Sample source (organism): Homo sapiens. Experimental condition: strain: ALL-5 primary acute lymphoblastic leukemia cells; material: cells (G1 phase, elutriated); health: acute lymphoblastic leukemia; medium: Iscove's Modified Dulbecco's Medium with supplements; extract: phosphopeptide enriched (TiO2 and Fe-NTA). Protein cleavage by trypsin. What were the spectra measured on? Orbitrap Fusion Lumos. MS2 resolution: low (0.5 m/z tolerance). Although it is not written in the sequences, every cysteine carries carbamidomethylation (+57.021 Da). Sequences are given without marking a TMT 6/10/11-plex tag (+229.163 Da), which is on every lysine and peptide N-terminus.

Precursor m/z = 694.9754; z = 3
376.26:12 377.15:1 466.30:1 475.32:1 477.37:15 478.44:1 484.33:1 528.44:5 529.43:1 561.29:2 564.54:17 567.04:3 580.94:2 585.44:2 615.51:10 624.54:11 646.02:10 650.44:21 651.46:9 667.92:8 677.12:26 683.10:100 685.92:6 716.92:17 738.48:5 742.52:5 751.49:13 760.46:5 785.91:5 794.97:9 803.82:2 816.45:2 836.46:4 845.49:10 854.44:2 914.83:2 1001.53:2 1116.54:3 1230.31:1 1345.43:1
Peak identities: 376.26 = y1, 477.37 = y2, 564.54 = y3, 651.46 = y4, 738.48 = y5, 585.44 = y10++, 561.29 = b3, 1116.54 = b8, 716.92 = b12++, 760.46 = b13++, 836.46 = y6-NH3, 816.45 = b6-H3PO4, 567.04 = b10-H3PO4++, 624.54 = b11-H3PO4++, 667.92 = b12-H3PO4++, 751.49 = b13-H2O++, 794.97 = b14-H2O++, 845.49 = b15-H2O++, 377.15 = y1 isotope, 478.44 = y2 isotope
Call: ETTGS[Phospho]ESDGGDSSSTK, likely; ETTGSES[Phospho]DGGDSSSTK, long shot
Localization is not certain.
From protein: SH3 domain-containing kinase-binding protein 1 (SH3KBP1, Q96B97); Residues: 177-192; Taxon: Homo sapiens; Measured neutral mass: 2081.904 Da